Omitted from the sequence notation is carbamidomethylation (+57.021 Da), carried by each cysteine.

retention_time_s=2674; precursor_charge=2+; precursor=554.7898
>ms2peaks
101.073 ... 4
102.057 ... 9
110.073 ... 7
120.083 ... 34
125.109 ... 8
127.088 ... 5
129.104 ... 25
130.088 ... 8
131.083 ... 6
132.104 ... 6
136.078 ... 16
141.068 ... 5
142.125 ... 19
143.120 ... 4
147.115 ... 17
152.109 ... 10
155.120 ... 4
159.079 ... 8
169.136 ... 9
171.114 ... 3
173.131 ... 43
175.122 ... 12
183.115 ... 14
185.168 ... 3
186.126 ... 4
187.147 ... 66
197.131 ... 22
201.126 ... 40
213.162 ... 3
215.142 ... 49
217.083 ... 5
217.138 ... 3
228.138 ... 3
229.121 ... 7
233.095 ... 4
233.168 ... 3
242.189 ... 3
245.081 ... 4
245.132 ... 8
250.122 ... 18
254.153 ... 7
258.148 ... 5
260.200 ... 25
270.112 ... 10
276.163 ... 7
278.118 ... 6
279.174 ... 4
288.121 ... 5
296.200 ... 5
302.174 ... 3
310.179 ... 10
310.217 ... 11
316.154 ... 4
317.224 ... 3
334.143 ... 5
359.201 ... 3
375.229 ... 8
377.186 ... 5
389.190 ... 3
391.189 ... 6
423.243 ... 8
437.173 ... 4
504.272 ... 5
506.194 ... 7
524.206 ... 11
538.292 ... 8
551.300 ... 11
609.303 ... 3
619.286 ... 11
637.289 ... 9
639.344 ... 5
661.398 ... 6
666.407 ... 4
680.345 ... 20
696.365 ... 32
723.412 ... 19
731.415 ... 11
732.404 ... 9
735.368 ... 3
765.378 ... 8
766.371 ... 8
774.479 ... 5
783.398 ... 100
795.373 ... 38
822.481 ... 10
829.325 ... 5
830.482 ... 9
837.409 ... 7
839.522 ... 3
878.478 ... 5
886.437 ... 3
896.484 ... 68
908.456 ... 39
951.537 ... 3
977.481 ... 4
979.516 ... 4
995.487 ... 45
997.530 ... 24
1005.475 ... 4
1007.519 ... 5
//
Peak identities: 995.487 (y8+), 173.131 (a2+), 201.126 (b2+), 908.456 (y7+), 795.373 (y6+), 120.083 (immonium F), 680.345 (y5+), 183.115 (b2-H2O+), 175.122 (y1+), 551.300 (y4+), 102.057 (immonium E), 423.243 (y3+), 296.200 (b3-H2O+), 377.186 (QFT internal), 316.154 (SLD internal), 977.481 (y8-H2O+), 101.073 (immonium Q), 389.190 (y6-H2O++)
Candidate sequences:
  LSLDEQFTR 90%
Modified residues: none | Monoisotopic mass: 1107.5560 Da | Matched intensity: 27% | Species: Carnobacterium maltaromaticum | Precursor neutral mass: 1107.565 Da | Residues whose order the peaks leave open: F7-T8
Apparently also in the isolation window: ISAAFDIDEK (2+, m/z 554.79): 147.115 (y1+), 391.189 (y3+), 504.272 (y4+), 766.371 (y6+), 837.409 (y7+)

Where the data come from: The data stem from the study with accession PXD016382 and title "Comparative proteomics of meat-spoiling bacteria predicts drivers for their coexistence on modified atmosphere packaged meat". Recorded for this sample: material: bacterial cells; medium: meat simulation medium; time: exponential growth phase. Digestion enzyme: trypsin. Instrument = Q Exactive HF-X; fragmentation = HCD.